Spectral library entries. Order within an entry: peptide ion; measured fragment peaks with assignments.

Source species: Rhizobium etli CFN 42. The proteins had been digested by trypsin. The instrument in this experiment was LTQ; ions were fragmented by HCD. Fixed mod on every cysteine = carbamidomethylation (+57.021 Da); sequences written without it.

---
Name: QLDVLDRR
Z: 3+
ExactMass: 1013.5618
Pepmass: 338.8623
ions:
- mz: 110.072
  relInt: 3
- mz: 112.088
  relInt: 5
  assignment: "imm. R-17"
- mz: 115.051
  relInt: 5
- mz: 115.087
  relInt: 3
- mz: 116.071
  relInt: 5
- mz: 120.081
  relInt: 6
- mz: 129.067
  relInt: 3
- mz: 129.111
  relInt: 2
- mz: 132.081
  relInt: 6
- mz: 136.076
  relInt: 9
- mz: 157.109
  relInt: 3
  assignment: "y1-18"
- mz: 158.093
  relInt: 13
  assignment: "y1-17"
- mz: 159.092
  relInt: 2
- mz: 166.115
  relInt: 26
  assignment: "y2^2+"
- mz: 170.061
  relInt: 2
- mz: 175.120
  relInt: 78
  assignment: "y1"
- mz: 178.264
  relInt: 10
- mz: 187.088
  relInt: 6
- mz: 187.109
  relInt: 12
- mz: 196.145
  relInt: 10
- mz: 197.129
  relInt: 18
- mz: 199.109
  relInt: 34
- mz: 200.140
  relInt: 2
- mz: 206.093
  relInt: 10
- mz: 215.104
  relInt: 3
- mz: 224.141
  relInt: 3
  assignment: "b2-18"
- mz: 225.124
  relInt: 2
  assignment: "b2-17"
- mz: 227.104
  relInt: 12
- mz: 231.114
  relInt: 4
- mz: 246.125
  relInt: 10
- mz: 249.125
  relInt: 9
- mz: 259.109
  relInt: 4
- mz: 269.126
  relInt: 9
- mz: 277.120
  relInt: 7
- mz: 278.151
  relInt: 2
- mz: 279.134
  relInt: 3
- mz: 280.170
  relInt: 7
  assignment: "y4^2+"
- mz: 286.154
  relInt: 3
- mz: 287.136
  relInt: 10
- mz: 288.204
  relInt: 4
- mz: 303.146
  relInt: 3
- mz: 304.163
  relInt: 6
- mz: 311.192
  relInt: 3
- mz: 314.195
  relInt: 5
  assignment: "y2-17"
- mz: 321.157
  relInt: 17
- mz: 329.705
  relInt: 18
  assignment: "y5^2+"
- mz: 331.221
  relInt: 2
  assignment: "y2"
- mz: 332.859
  relInt: 8
  assignment: "prec-18^3+"
- mz: 378.706
  relInt: 2
  assignment: "y6-17^2+"
- mz: 385.221
  relInt: 5
  assignment: "int. LDR"
- mz: 387.219
  relInt: 20
  assignment: "y6^2+"
- mz: 402.248
  relInt: 21
- mz: 416.194
  relInt: 4
- mz: 429.221
  relInt: 6
  assignment: "y3-17"
- mz: 434.206
  relInt: 6
- mz: 438.238
  relInt: 3
  assignment: "b4-18"
- mz: 451.232
  relInt: 69
- mz: 502.299
  relInt: 2
- mz: 542.307
  relInt: 8
  assignment: "y4-17"
- mz: 562.265
  relInt: 20
- mz: 563.259
  relInt: 5
- mz: 580.275
  relInt: 100
- mz: 588.327
  relInt: 3
- mz: 617.327
  relInt: 3
Match confidence: confident, 99%

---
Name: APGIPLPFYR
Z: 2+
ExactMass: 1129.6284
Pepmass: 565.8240
ions:
- mz: 120.082
  relInt: 7
  assignment: "imm. F"
- mz: 129.111
  relInt: 20
- mz: 141.103
  relInt: 4
  assignment: "a2"
- mz: 143.119
  relInt: 2
- mz: 146.138
  relInt: 1
- mz: 155.083
  relInt: 5
- mz: 169.098
  relInt: 4
  assignment: "b2"
- mz: 175.120
  relInt: 7
  assignment: "y1"
- mz: 178.266
  relInt: 1
- mz: 183.150
  relInt: 5
- mz: 185.166
  relInt: 17
- mz: 205.098
  relInt: 3
- mz: 211.145
  relInt: 5
- mz: 213.161
  relInt: 6
- mz: 226.120
  relInt: 20
  assignment: "b3"
- mz: 230.188
  relInt: 2
- mz: 231.154
  relInt: 3
- mz: 240.172
  relInt: 4
- mz: 262.128
  relInt: 1
- mz: 268.167
  relInt: 7
  assignment: "int. PGI"
- mz: 287.217
  relInt: 4
- mz: 288.205
  relInt: 2
- mz: 293.199
  relInt: 2
- mz: 311.210
  relInt: 31
  assignment: "a4"
- mz: 318.183
  relInt: 1
- mz: 324.230
  relInt: 2
  assignment: "int. IPL"
- mz: 339.205
  relInt: 11
  assignment: "b4"
- mz: 344.239
  relInt: 1
- mz: 372.233
  relInt: 2
- mz: 386.286
  relInt: 7
- mz: 389.254
  relInt: 6
- mz: 396.726
  relInt: 2
  assignment: "y6^2+"
- mz: 407.745
  relInt: 10
- mz: 417.235
  relInt: 3
- mz: 420.223
  relInt: 4
- mz: 425.217
  relInt: 2
- mz: 450.242
  relInt: 4
- mz: 459.786
  relInt: 10
- mz: 491.262
  relInt: 6
- mz: 500.240
  relInt: 1
- mz: 502.338
  relInt: 8
- mz: 516.329
  relInt: 4
- mz: 530.313
  relInt: 2
- mz: 535.299
  relInt: 1
- mz: 582.307
  relInt: 8
  assignment: "y4"
- mz: 604.345
  relInt: 10
- mz: 611.298
  relInt: 1
- mz: 688.418
  relInt: 9
- mz: 695.393
  relInt: 1
  assignment: "y5"
- mz: 717.430
  relInt: 4
- mz: 745.440
  relInt: 53
- mz: 751.357
  relInt: 5
- mz: 775.419
  relInt: 2
  assignment: "y6-17"
- mz: 792.445
  relInt: 100
  assignment: "y6"
- mz: 814.483
  relInt: 23
- mz: 852.404
  relInt: 4
- mz: 880.400
  relInt: 2
- mz: 905.531
  relInt: 1
  assignment: "y7"
- mz: 917.559
  relInt: 1
- mz: 918.565
  relInt: 41
- mz: 962.551
  relInt: 9
  assignment: "y8"
- mz: 984.588
  relInt: 1
- mz: 999.471
  relInt: 1
- mz: 1031.649
  relInt: 3
Match confidence: confident, 99%